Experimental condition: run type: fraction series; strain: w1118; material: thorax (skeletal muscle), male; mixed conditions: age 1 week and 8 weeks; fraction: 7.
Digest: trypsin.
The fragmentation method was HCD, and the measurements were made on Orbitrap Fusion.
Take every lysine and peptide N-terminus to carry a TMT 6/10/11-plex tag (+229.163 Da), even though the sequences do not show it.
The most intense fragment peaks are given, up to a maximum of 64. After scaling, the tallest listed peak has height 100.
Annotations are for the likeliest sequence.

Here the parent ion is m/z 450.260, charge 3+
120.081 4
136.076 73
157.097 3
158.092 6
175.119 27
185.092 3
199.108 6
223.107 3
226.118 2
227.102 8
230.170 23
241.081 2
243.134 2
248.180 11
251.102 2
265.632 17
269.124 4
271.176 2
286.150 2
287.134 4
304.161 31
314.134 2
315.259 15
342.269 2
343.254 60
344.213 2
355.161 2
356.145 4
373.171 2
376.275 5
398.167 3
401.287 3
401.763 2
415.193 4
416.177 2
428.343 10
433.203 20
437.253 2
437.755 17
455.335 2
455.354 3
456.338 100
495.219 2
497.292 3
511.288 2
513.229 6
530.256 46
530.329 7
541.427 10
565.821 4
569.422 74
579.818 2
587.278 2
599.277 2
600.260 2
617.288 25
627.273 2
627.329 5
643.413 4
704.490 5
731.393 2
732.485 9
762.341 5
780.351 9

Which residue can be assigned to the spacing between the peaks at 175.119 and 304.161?
The difference is 129.042, which corresponds to glutamate (E), residue mass 129.043.

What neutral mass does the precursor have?
1347.758 Da, i.e. (m/z − 1.00728) × 3.

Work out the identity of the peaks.
imm(Y) 136.076
internal-SP-CO 157.097
y1-NH3 158.092
y1 175.119
internal-SP 185.092
internal-PE-CO 199.108
internal-YS-CO 223.107
internal-PE 227.102
whole tag 230.170
internal-YS 251.102
y4^2+ 265.632
y2-H2O 286.150
y2-NH3 287.134
y2 304.161
internal-SPE 314.134
a1 315.259
b1 343.254
internal-PEE 356.145
y3-H2O 415.193
y3-NH3 416.177
a2 428.343
y3 433.203
b2 456.338
y4-NH3 513.229
y4 530.256
a3 541.427
b3 569.422
y5-H2O 599.277
y5-NH3 600.260
y5 617.288
a4 704.490
b4 732.485
y6-H2O 762.341
y6 780.351

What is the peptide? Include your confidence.
LLLYSPEER 99%

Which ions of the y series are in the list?
y1, y2, y3, y4, y5 and y6.

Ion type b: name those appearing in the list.
b1, b2, b3 and b4.